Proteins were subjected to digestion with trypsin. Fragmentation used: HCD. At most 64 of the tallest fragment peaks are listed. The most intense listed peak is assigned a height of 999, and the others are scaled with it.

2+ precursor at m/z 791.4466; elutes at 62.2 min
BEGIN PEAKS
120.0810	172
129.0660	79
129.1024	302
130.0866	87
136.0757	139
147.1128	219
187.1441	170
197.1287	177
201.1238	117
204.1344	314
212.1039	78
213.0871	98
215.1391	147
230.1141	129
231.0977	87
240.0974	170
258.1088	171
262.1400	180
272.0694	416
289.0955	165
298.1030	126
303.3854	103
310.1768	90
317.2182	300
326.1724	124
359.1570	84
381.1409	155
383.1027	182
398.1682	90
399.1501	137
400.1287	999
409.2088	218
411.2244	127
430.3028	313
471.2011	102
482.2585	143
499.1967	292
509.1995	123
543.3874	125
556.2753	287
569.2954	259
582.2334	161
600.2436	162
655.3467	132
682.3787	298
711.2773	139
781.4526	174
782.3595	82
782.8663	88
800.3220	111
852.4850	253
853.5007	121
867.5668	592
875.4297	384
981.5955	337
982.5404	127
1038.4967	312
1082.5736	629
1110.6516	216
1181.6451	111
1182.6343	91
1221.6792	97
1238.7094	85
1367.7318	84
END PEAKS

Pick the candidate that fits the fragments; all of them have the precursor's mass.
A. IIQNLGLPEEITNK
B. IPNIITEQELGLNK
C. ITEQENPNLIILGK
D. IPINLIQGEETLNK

C fits best. Matched b and y fragment ions: 1 for A, 2 for B, 9 for C and 1 for D.

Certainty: 0.99
Fragment ions: 129.1024 y1-18 | 130.0866 y1-17 | 147.1128 y1 | 187.1441 a2 | 197.1287 b2-18 | 204.1344 y2 | 215.1391 b2 | 317.2182 y3 | 326.1724 b3-18 | 359.1570 internal-TEQ | 430.3028 y4 | 543.3874 y5 | 867.5668 y8 | 1110.6516 y10 | 1221.6792 y11-17 | 1238.7094 y11
Looks chimeric with: QGETQYGYVFFDK (2+), giving 262.1400 y2 | 409.2088 y3 | 556.2753 y4 | 655.3467 y5 | 875.4297 y7 | 1038.4967 y8